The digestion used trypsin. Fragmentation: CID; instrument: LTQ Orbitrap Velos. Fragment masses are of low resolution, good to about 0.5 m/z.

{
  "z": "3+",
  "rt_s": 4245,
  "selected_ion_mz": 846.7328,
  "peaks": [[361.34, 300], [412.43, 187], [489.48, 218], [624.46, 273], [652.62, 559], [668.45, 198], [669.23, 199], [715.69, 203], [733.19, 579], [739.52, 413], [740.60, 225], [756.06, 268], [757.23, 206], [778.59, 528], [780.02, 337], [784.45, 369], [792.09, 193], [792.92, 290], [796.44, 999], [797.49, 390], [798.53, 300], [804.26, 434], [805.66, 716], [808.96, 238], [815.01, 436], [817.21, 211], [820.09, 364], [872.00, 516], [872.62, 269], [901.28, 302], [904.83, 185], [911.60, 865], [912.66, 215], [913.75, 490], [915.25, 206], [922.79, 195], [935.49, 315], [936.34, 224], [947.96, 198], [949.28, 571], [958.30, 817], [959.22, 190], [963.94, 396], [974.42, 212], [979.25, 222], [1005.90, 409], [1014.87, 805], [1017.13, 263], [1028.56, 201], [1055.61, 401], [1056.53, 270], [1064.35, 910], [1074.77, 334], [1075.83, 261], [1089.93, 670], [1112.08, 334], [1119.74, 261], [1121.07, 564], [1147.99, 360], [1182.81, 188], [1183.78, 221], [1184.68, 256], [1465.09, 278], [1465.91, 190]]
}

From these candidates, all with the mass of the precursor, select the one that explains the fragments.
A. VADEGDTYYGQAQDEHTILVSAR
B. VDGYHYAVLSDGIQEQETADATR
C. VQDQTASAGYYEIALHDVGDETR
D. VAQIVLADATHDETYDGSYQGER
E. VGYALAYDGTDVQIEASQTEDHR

Option D: VAQIVLADATHDETYDGSYQGER. Matches (b and y ions) = 3 for A, 2 for B, 5 for C, 21 for D and 5 for E.

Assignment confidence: very high, 99%
Peak annotations:
ion	m/z
y3	361.34
b4	412.43
y4	489.48
b6	624.46
y5	652.62
b14²⁺	733.19
y6	739.52
y6 M+1	740.60
y7	796.44
y7 M+1	797.49
b16²⁺	872.00
y8	911.60
y8 M+1	912.66
y16²⁺	922.79
y17²⁺	958.30
y18²⁺	1014.87
y19²⁺	1064.35
y9	1074.77
y9 M+1	1075.83
b20²⁺	1089.93
b11	1119.74
b22²⁺	1182.81
y21²⁺	1184.68
b14	1465.09
b14 M+1	1465.91